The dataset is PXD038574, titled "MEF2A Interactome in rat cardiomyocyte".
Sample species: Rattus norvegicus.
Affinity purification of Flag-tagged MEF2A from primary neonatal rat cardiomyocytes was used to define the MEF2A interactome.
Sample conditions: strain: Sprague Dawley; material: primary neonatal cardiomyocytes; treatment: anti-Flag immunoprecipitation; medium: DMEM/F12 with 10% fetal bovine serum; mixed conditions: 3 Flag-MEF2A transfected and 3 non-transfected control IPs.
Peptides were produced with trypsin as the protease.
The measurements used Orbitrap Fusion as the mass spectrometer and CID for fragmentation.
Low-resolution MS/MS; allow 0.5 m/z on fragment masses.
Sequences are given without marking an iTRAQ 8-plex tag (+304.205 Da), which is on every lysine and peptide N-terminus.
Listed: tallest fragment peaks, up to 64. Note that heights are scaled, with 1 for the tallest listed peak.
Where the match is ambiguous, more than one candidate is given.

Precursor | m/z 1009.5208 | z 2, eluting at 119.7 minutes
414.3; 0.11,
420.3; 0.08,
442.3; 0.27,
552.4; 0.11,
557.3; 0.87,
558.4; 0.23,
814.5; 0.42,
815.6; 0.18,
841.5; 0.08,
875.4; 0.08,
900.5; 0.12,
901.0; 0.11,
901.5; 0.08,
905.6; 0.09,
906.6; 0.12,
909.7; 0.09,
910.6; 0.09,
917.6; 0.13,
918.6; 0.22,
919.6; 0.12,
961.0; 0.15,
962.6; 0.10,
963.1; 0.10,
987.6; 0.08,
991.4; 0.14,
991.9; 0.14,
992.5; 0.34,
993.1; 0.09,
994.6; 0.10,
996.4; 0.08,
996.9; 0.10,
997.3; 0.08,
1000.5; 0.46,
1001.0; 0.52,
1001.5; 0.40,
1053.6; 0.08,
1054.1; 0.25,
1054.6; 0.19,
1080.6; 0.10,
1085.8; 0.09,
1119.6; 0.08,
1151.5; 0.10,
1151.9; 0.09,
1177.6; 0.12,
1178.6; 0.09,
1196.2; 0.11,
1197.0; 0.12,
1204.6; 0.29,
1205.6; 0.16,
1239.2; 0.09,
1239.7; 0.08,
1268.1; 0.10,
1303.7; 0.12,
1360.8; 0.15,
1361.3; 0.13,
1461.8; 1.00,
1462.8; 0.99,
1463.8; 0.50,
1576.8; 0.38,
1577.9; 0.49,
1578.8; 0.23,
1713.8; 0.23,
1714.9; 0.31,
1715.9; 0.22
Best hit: HN[+0.9840]GNITFDEIVNIAR (toss-up)
Precursor neutral mass: 2017.027 Da
Identified fragments: {"814.5": "y7+", "1177.6": "y10+", "1461.8": "y13+", "1576.8": "y14+", "442.3": "b1+", "557.3": "b2+", "841.5": "b5+", "1204.6": "b8+", "414.3": "a1+", "1000.5": "p-H2O++", "558.4": "b2+ isotope", "815.6": "y7+ isotope", "1178.6": "y10+ isotope", "1205.6": "b8+ isotope", "1462.8": "y13+ isotope"}